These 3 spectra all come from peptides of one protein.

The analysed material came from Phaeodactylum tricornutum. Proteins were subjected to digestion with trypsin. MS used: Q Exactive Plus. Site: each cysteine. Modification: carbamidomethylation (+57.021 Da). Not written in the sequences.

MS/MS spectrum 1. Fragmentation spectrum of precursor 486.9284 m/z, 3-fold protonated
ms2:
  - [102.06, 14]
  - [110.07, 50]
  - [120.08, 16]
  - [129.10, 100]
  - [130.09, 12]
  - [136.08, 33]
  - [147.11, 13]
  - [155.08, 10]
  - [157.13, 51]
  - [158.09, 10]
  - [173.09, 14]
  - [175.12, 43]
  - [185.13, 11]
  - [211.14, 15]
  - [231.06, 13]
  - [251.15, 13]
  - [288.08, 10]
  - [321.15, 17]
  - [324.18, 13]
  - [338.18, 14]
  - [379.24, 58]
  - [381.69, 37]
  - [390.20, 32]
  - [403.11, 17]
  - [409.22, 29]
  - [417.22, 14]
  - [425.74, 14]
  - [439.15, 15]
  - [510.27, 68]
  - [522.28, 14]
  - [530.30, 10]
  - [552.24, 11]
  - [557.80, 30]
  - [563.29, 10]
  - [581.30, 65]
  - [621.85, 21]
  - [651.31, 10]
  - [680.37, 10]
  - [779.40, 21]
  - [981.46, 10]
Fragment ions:
110.07,Imm-H
136.08,Imm-Y
155.08,internal AT-H2O
158.09,y1-NH3
173.09,internal AT
175.12,y1
211.14,b2-NH3
231.06,internal DD
251.15,internal LH
321.15,y2-NH3
324.18,b6-NH3 2+
338.18,y2
381.69,b7-NH3 2+
390.20,b7 2+
409.22,y3
439.15,internal HADD
510.27,y4
563.29,y5-H2O
581.30,y5
680.37,y6
779.40,b7
981.46,y9
Best candidate: KVLHADDVATAYR
Assignment confidence: 0.99

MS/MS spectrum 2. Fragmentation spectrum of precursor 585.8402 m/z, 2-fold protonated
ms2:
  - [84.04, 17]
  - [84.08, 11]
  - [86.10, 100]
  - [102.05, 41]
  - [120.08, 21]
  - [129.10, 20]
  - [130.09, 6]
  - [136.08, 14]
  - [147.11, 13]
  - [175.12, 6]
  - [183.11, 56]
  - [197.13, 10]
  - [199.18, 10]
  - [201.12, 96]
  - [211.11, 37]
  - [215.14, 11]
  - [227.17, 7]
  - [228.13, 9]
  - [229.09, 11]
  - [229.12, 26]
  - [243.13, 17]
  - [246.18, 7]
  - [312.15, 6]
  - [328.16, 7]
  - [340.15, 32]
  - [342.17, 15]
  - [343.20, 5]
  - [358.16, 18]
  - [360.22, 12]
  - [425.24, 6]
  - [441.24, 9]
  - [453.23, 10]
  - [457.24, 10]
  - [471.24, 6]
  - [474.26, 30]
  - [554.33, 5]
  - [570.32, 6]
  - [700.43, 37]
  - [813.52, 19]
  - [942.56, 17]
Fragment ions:
84.04,Imm-E-H2O
84.08,Imm-K-NH3
86.10,Imm-L/I
102.05,a1
129.10,y1-H2O
130.09,y1-NH3
147.11,y1
199.18,internal LI-CO
201.12,a2
211.11,b2-H2O
215.14,internal EL-CO
227.17,internal LI
228.13,internal LN
229.09,internal NN
229.12,b2
243.13,internal EL
246.18,y2
328.16,internal NNV
340.15,b3-H2O
342.17,internal LNN
343.20,y3-NH3
358.16,b3
360.22,y3
441.24,internal LNNV
453.23,b4-H2O
457.24,y4-NH3
471.24,b4
474.26,y4
570.32,y5-NH3
700.43,y6
813.52,y7
942.56,y8
Best candidate: EVELILNNVK
Assignment confidence: 0.99

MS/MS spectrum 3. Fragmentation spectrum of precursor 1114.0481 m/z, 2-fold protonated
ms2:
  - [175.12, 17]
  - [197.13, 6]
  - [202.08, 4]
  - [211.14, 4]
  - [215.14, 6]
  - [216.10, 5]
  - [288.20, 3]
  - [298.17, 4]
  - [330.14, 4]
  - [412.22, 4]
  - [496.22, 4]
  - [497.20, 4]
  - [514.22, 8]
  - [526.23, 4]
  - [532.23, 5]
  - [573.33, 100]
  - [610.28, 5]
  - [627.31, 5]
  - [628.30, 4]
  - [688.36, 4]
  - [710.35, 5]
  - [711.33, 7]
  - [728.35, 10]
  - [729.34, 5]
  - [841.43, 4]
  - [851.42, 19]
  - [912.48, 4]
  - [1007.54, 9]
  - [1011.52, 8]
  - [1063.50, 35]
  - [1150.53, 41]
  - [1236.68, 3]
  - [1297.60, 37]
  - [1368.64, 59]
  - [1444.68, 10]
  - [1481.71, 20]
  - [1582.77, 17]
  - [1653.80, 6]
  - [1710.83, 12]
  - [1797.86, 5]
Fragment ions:
175.12,y1
197.13,b2-H2O
202.08,internal NS
215.14,b2
216.10,internal TN
288.20,y2
298.17,b3-H2O
330.14,internal NSGA
412.22,b4-H2O
573.33,y5
627.31,b7-H2O
628.30,b7-NH3
688.36,y6
728.35,b8-H2O
729.34,b8-NH3
841.43,b9-H2O
851.42,y7
912.48,b10-H2O
1063.50,y9
1150.53,y10
1297.60,y11
1368.64,y12
1481.71,y13
1582.77,y14
1653.80,y15
1710.83,y16
1797.86,y17
Best candidate: ITTNSGATIAFSPDYDPTSLR
Assignment confidence: 0.99

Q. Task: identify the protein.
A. biotin carboxylase (PTTT1_LOCUS32699, A0A8J9T785).

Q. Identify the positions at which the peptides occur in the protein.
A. KVLHADDVATAYR (239-251), EVELILNNVK (600-609), ITTNSGATIAFSPDYDPTSLR (672-692).

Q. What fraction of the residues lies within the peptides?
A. The coverage comes to 44 of 876 residues, or 5%.